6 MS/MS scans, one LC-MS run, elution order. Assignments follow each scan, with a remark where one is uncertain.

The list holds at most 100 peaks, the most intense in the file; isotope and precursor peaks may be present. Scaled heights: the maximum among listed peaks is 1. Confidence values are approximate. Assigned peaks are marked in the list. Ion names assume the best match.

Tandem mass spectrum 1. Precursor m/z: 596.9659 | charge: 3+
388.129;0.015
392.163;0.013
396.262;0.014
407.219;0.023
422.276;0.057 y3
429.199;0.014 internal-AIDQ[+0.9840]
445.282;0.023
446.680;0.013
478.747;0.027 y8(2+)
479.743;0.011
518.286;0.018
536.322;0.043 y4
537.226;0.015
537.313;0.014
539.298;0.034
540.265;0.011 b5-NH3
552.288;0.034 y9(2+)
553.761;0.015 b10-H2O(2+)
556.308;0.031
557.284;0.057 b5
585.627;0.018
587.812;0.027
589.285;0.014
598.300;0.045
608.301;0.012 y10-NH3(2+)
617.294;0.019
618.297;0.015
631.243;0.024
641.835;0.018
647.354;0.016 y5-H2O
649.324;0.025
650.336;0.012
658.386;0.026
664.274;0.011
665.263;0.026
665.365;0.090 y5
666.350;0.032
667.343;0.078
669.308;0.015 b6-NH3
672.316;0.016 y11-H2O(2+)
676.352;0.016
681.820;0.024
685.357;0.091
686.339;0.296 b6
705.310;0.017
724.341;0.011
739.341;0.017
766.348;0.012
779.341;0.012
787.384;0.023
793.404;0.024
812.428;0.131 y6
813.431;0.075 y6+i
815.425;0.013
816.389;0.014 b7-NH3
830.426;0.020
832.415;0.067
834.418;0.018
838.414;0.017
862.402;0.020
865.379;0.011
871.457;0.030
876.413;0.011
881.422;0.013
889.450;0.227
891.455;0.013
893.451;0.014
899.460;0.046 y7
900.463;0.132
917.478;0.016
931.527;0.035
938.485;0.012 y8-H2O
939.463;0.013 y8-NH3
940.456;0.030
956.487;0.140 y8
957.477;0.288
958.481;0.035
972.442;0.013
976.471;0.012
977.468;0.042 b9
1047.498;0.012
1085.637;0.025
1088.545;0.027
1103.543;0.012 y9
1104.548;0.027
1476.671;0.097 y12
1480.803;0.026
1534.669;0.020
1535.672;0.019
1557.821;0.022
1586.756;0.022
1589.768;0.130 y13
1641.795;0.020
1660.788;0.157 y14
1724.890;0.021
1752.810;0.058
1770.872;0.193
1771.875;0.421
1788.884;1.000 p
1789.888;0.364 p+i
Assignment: KAIDQ[+0.9840]EFGSFENFKK (55%); KAIDQEFGSFENFKK at M+1 (25%); other (20%)
The 1 Da shift has two readings: isotope or deamidation.

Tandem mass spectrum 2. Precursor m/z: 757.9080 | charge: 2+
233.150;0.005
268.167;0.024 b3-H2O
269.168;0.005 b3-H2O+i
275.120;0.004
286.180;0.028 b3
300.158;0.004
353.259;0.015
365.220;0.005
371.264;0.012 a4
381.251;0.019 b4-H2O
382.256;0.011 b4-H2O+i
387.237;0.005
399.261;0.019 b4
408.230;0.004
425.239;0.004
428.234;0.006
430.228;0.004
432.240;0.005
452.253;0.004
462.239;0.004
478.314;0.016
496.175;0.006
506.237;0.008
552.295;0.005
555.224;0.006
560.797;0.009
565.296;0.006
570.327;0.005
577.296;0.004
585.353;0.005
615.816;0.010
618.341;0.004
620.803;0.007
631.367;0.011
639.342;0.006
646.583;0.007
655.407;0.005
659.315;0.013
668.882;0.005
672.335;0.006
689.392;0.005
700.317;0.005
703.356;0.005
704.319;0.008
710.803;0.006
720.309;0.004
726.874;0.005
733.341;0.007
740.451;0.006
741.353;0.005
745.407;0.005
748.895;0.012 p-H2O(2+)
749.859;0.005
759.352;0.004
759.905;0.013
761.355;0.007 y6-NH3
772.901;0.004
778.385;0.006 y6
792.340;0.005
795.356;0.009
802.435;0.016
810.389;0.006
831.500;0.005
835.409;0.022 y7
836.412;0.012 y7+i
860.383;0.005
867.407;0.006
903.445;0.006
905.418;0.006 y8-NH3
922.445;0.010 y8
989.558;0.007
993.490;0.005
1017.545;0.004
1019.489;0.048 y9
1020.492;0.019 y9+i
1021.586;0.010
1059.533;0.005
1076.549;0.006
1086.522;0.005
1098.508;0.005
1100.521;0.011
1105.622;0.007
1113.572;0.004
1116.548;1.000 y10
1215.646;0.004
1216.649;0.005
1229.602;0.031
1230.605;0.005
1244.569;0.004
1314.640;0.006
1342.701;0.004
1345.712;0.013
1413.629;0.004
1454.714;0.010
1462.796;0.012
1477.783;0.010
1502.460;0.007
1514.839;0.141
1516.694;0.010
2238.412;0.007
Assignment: VVSIPPSGNVQ[+0.9840]NFR (35%); VVSIPPSGN[+0.9840]VQNFR (25%); VVSIPPSGNVQN[+0.9840]FR (25%); other (15%)
Too few site-determining ions to place the modification firmly.

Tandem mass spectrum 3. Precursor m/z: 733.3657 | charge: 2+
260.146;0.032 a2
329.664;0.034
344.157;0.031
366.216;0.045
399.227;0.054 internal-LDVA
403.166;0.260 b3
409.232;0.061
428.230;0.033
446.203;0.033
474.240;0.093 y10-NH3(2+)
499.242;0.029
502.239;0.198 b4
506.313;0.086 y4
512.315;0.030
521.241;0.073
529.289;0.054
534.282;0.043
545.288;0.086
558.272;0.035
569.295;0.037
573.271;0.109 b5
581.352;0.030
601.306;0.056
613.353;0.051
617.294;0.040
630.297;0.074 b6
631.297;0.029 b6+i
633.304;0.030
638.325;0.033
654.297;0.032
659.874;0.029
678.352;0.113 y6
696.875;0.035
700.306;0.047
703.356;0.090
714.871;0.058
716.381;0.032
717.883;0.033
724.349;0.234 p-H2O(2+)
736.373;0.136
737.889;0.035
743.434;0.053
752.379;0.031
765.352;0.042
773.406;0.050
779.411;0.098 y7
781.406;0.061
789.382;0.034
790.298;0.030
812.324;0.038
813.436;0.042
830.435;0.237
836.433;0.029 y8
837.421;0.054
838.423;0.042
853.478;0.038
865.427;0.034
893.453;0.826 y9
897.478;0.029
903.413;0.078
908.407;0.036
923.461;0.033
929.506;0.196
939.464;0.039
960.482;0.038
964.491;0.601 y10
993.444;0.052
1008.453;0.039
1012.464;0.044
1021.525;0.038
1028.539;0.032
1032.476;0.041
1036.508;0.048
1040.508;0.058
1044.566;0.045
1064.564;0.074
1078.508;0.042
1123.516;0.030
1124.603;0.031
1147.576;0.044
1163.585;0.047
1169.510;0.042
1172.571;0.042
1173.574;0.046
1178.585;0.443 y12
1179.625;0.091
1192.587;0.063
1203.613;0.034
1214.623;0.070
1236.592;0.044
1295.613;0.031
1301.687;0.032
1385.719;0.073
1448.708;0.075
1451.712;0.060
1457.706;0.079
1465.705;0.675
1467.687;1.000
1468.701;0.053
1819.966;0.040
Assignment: C[+71.0371]LDVAGGTGDIAFR (75%); other (25%)

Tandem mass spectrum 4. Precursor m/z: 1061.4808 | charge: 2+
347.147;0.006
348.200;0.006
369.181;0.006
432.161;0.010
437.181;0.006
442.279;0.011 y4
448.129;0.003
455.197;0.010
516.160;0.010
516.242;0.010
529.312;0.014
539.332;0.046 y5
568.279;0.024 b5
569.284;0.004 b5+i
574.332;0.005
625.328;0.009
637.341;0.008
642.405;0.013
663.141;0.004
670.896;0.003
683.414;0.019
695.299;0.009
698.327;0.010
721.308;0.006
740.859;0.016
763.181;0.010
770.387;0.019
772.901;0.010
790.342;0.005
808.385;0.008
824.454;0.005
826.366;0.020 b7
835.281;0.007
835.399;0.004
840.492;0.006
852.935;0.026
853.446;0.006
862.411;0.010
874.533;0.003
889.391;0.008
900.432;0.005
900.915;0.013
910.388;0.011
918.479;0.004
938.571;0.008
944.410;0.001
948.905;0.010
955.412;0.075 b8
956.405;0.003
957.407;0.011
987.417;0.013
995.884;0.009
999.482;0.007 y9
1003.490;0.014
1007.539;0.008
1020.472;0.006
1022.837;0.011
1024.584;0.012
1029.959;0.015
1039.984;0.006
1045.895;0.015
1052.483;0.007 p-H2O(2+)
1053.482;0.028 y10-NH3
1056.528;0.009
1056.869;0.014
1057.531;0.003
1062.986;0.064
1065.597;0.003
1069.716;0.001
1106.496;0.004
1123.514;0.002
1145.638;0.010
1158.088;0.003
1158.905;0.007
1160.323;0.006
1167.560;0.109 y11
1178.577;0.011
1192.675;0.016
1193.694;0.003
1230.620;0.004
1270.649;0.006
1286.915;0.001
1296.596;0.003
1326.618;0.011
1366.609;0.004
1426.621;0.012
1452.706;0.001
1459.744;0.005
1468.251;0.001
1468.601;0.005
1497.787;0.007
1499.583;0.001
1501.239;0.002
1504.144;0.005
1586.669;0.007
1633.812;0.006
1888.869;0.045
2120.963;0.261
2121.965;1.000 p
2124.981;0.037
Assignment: SFLGYEEEPATEDDPPVAR (90%)

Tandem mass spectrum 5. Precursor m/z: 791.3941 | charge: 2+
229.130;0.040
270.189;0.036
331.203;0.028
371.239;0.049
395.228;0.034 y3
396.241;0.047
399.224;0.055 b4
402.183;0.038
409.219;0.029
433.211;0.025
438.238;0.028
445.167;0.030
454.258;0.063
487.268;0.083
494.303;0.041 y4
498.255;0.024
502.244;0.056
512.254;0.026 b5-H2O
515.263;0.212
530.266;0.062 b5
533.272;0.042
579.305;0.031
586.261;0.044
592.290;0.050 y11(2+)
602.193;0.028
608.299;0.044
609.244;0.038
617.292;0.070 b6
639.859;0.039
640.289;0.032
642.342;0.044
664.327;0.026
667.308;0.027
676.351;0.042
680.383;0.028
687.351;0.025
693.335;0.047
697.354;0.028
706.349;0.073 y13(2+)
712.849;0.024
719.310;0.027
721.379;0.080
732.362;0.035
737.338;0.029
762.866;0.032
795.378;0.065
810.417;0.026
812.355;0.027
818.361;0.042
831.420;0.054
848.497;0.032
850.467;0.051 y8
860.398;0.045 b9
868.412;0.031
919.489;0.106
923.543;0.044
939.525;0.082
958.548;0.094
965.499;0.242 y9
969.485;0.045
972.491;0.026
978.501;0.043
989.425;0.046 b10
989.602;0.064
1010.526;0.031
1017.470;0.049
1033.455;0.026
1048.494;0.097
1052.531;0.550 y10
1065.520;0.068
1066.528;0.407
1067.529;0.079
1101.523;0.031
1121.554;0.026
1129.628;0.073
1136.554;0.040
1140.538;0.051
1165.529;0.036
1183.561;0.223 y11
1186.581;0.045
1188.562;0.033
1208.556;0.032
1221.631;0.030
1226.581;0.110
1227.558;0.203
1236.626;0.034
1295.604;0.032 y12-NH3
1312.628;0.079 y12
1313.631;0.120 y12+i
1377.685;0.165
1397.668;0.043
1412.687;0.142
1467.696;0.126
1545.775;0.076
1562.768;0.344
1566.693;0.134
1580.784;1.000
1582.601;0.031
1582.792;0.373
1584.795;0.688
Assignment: GIVEMSN[+0.9840]GAEVVFTK (99%)

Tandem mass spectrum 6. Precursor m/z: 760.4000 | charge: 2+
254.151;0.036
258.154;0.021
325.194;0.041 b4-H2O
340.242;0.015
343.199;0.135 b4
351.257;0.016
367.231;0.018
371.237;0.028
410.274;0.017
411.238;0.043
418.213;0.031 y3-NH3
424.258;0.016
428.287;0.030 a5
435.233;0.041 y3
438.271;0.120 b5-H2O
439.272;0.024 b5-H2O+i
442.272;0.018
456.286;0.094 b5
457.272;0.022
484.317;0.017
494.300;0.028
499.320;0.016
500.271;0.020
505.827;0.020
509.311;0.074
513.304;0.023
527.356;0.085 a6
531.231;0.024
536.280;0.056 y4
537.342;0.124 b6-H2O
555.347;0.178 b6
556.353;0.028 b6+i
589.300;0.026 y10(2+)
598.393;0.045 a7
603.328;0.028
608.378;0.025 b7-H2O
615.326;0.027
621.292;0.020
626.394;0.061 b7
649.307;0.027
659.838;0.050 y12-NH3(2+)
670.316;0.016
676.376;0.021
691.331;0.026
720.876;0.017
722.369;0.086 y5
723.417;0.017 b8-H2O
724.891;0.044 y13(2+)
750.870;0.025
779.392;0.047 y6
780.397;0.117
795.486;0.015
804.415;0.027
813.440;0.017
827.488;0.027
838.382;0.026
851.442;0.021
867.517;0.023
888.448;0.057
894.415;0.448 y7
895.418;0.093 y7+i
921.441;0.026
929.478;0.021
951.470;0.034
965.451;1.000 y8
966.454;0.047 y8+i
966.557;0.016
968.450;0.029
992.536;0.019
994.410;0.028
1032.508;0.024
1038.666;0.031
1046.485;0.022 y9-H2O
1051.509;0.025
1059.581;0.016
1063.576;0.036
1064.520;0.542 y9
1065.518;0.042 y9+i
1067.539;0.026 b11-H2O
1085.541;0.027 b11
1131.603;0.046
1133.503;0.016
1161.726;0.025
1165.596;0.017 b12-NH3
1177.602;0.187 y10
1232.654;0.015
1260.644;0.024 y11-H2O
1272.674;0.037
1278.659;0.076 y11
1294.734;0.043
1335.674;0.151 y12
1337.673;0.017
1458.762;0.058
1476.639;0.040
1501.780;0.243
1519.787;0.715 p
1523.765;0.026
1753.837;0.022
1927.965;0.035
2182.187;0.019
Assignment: ALGTLVAN[+0.9840]GWTPYR (99%)

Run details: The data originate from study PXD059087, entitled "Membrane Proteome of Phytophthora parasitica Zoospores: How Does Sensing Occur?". This sample is of Phytophthora nicotianae origin. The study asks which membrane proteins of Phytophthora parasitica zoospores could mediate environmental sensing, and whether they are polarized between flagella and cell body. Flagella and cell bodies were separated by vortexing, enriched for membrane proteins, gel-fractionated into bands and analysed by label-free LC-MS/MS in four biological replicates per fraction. Conditions of this sample: material: zoospore flagella membrane fraction; time: zoospore stage; medium: V8 liquid medium, then 2% water agar for 7 days, zoospores released in water; extract: membrane-enriched (Mem-PER), SDS-PAGE gel band in-gel tryptic digest. The protein sample was treated with trypsin for digestion. Measurements were performed with timsTOF Pro as the instrument.